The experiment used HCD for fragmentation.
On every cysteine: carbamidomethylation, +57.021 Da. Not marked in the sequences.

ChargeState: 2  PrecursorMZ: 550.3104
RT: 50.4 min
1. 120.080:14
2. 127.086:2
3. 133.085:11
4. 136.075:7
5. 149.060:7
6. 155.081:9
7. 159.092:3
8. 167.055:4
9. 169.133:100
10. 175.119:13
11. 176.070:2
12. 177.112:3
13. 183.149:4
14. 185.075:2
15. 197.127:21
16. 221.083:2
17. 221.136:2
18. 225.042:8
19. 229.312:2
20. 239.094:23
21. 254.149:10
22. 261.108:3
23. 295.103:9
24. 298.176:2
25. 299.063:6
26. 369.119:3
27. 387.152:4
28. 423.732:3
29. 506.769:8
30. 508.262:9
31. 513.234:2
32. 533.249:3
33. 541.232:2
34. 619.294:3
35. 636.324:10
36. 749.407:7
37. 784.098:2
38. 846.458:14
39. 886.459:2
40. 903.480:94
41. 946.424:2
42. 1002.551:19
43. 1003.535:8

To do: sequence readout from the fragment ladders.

The precursor's neutral mass is 1098.606 Da, given m/z 550.3104 and charge 2+.

y series read C-terminus first; origin at water plus a proton (19.018):
y1 175.119: +156.101 = R
y3 508.262: +333.143 = tentatively F + W, order unknown
y4 636.324: +128.062 = Q
y5 749.407: +113.083 = L/I
y6 846.458: +97.051 = P
y7 903.480: +57.022 = G
y8 1002.551: +99.071 = V
From the last y ion to the whole peptide (MH+): 97.06 = P

b-ion series, N-terminus onward, starting at 1.007 (a proton):
b2 197.127: +196.120 = tentatively P + V, order unknown
b3 254.149: +57.022 = G

Partial sequence: PVGPLQ<333.143>R. Read L as L or I.

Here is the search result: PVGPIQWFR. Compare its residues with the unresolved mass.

333.143: WF, 333.148 by calculation
Its calculated mass is 1098.597 Da, and the precursor gives 1098.606.

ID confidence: 90%
Explained peaks: 120.080 [imm. F]; 127.086 [int GP-CO]; 155.081 [int GP]; 159.092 [imm. W]; 169.133 [a2]; 175.119 [y1]; 197.127 [b2]; 254.149 [b3]; 423.732 [y6++]; 508.262 [y3]; 619.294 [y4-NH3]; 636.324 [y4]; 749.407 [y5]; 846.458 [y6]; 886.459 [y7-NH3]; 903.480 [y7]; 1002.551 [y8]